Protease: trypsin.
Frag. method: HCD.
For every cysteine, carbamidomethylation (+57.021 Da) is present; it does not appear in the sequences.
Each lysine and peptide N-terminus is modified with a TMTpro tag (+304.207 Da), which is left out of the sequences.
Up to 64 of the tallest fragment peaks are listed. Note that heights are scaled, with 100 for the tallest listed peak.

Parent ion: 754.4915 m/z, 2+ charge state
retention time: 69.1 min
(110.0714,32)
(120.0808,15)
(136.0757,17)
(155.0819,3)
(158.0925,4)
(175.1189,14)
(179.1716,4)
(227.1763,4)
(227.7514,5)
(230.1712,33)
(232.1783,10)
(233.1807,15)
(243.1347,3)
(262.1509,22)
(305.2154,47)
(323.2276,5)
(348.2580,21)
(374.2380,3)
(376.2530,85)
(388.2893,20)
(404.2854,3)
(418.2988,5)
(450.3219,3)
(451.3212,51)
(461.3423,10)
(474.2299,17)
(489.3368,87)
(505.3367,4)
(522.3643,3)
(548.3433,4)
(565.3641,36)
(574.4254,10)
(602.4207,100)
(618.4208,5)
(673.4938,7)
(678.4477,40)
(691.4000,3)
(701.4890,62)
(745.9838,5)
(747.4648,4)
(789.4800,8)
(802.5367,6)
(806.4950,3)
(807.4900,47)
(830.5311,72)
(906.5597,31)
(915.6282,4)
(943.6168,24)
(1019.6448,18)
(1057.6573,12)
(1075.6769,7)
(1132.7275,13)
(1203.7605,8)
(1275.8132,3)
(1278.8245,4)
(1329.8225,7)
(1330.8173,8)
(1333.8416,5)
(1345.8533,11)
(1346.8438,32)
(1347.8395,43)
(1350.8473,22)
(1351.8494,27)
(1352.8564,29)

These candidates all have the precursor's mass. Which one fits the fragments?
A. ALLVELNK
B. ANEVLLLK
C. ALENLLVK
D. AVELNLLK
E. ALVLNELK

Choice A, ALLVELNK. b and y ions matched in the spectrum: 14 for A, 4 for B, 6 for C, 4 for D and 8 for E.

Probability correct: 0.99
Fragment matches:
m/z 451.3212: y1
m/z 565.3641: y2
m/z 678.4477: y3
m/z 807.4900: y4
m/z 906.5597: y5
m/z 1019.6448: y6
m/z 1132.7275: y7
m/z 376.2530: b1
m/z 489.3368: b2
m/z 602.4207: b3
m/z 701.4890: b4
m/z 830.5311: b5
m/z 943.6168: b6
m/z 1057.6573: b7
m/z 789.4800: y4-H2O
m/z 348.2580: a1
m/z 461.3423: a2
m/z 574.4254: a3
m/z 673.4938: a4
m/z 802.5367: a5
m/z 745.9838: p-NH3(2+)
m/z 227.1763: internal-LL
m/z 243.1347: internal-EL
m/z 305.2154: cleaved tag